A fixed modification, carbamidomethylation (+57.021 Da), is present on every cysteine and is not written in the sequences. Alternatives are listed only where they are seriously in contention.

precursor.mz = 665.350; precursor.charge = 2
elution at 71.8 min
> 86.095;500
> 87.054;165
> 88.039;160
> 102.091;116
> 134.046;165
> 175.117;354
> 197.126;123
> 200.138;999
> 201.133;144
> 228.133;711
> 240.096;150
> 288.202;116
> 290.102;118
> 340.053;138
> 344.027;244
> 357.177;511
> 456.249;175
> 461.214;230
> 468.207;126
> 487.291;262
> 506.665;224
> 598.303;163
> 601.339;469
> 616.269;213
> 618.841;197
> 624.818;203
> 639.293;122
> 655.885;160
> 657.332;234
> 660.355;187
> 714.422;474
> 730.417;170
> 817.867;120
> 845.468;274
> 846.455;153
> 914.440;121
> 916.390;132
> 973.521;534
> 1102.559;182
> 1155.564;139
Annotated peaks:
mz,ion
200.138,a2
228.133,b2
973.521,y8
357.177,b3
86.095,imm L/I
714.422,y6
601.339,y5
175.117,y1
845.468,y7
487.291,y4
616.269,b5
1102.559,y9
87.054,a1
1155.564,b10
468.207,b4-NH3
914.440,b8
288.202,y2
Candidates, best first:
1. NLEQMLNAQIR	0.99
Mods: none; Calculated monoisotopic mass: 1328.6871 Da; Share of listed intensity explained: 62%; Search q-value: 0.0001; Source protein: phosphoenolpyruvate carboxylase (pepC, I3R7V5); Organism: Haloferax mediterranei; Stretches of unproven order: N1-L2

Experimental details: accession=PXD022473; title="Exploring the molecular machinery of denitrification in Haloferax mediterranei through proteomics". The sample was sourced from Haloferax mediterranei ATCC 33500. Experimental condition: strain: R-4 (ATCC 33500); material: membrane fraction (detergent micelles); genotype: wild type; treatment: anaerobic with 50 mM nitrate (denitrifying); time: 6 days anaerobic incubation; medium: 20% salt water with 0.5% yeast extract; extract: Triton X-100 solubilised membrane proteins; method: reversed-phase peptide LC, positive ESI QTOF, Auto MS/MS. Enzymatic digestion was performed using trypsin. Fragmentation by CID.